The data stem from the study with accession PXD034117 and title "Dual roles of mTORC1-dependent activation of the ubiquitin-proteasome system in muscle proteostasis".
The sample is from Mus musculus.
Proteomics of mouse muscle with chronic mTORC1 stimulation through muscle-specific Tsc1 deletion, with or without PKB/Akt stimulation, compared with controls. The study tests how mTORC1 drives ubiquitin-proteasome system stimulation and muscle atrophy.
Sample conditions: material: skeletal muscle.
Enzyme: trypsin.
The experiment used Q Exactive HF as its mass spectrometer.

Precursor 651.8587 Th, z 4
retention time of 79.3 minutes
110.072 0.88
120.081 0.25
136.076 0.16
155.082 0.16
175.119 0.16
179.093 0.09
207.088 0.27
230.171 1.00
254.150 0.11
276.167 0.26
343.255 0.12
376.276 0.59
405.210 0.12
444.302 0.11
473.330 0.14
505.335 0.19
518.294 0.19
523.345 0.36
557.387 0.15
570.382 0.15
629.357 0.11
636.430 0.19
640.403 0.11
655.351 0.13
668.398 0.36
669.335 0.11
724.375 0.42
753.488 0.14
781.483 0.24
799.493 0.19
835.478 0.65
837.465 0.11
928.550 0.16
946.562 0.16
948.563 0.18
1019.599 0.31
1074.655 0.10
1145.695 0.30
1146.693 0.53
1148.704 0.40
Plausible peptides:
1. (tmt)-LTLYDIAHTPGVAADLS(-h2o)HIETR [probable, 90%]
Modifications: a TMT 6/10/11-plex tag on the N-terminus and dehydration on S17 | Elemental formula: C114[13C]4H187N30[15N]O35 | Theoretical neutral mass: 2603.3910 Da | Mass error: +5.6 ppm | Backbone bonds with an ion: 14 of 21 | Species: Mus musculus | Neutral mass: 2603.406 Da
Marked peaks:
110.072 0.88 "H immonium"
120.081 0.25 "?"
136.076 0.16 "Y immonium"
155.082 0.16 "?"
175.119 0.16 "y1"
179.093 0.09 "?"
207.088 0.27 "?"
230.171 1.00 "whole tag"
254.150 0.11 "internal PGV"
276.167 0.26 "y2"
343.255 0.12 "b1"
376.276 0.59 "?"
405.210 0.12 "y3"
444.302 0.11 "b2"
473.330 0.14 "?"
505.335 0.19 "?"
518.294 0.19 "y4"
523.345 0.36 "?"
557.387 0.15 "b3"
570.382 0.15 "?"
629.357 0.11 "b9 2+"
636.430 0.19 "?"
640.403 0.11 "?"
655.351 0.13 "y5"
668.398 0.36 "?"
669.335 0.11 "?"
724.375 0.42 "y6"
753.488 0.14 "?"
781.483 0.24 "?"
799.493 0.19 "?"
835.478 0.65 "b5"
837.465 0.11 "y7"
928.550 0.16 "?"
946.562 0.16 "?"
948.563 0.18 "b6"
1019.599 0.31 "b7"
1074.655 0.10 "?"
1145.695 0.30 "?"
1146.693 0.53 "?"
1148.704 0.40 "?"